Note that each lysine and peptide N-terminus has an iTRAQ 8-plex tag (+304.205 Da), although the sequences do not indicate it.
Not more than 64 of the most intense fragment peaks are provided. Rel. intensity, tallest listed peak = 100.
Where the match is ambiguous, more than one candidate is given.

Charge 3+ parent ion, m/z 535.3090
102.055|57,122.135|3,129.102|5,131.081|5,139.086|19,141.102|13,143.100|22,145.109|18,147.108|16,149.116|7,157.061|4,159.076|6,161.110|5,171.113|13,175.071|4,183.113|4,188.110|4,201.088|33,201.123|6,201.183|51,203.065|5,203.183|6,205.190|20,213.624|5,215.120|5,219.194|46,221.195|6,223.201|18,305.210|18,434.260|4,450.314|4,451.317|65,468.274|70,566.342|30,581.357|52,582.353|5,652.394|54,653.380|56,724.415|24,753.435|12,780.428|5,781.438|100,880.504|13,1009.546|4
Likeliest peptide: YLAEVASDK [secure]
Mass error: -1.7 ppm
Protein match: 14-3-3 protein zeta-like (A0A3Q1F6K3)
Organism: Acanthochromis polyacanthus
Residues the ladder does not order: none
Fragment annotation:
102.055|57 <immonium E>,122.135|3 <none>,129.102|5 <none>,131.081|5 <internal AS-CO>,139.086|19 <none>,141.102|13 <none>,143.100|22 <none>,145.109|18 <none>,147.108|16 <none>,149.116|7 <none>,157.061|4 <none>,159.076|6 <internal AS>,161.110|5 <none>,171.113|13 <internal VA>,175.071|4 <internal SD-CO>,183.113|4 <none>,188.110|4 <none>,201.088|33 <internal AE>,201.123|6 <none>,201.183|51 <none>,203.065|5 <internal SD>,203.183|6 <none>,205.190|20 <none>,213.624|5 <none>,215.120|5 <none>,219.194|46 <none>,221.195|6 <none>,223.201|18 <none>,305.210|18 <intact tag>,434.260|4 <none>,450.314|4 <none>,451.317|65 <y1>,468.274|70 <b1>,566.342|30 <y2>,581.357|52 <b2>,582.353|5 <none>,652.394|54 <b3>,653.380|56 <y3>,724.415|24 <y4>,753.435|12 <none>,780.428|5 <none>,781.438|100 <b4>,880.504|13 <b5>,1009.546|4 <none>

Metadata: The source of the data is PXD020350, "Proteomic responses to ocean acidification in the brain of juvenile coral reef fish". The sample was obtained from Acanthochromis polyacanthus. Experimental condition: material: whole brain; time: juvenile, 5 weeks old; extract: protein, tryptic peptides, SCX fractionated; mixed channels: control and elevated CO2 (short-term, long-term, inter-generational) for sensitive and tolerant parental phenotypes. Proteins were subjected to digestion with trypsin. Spectra were acquired on Q Exactive HF.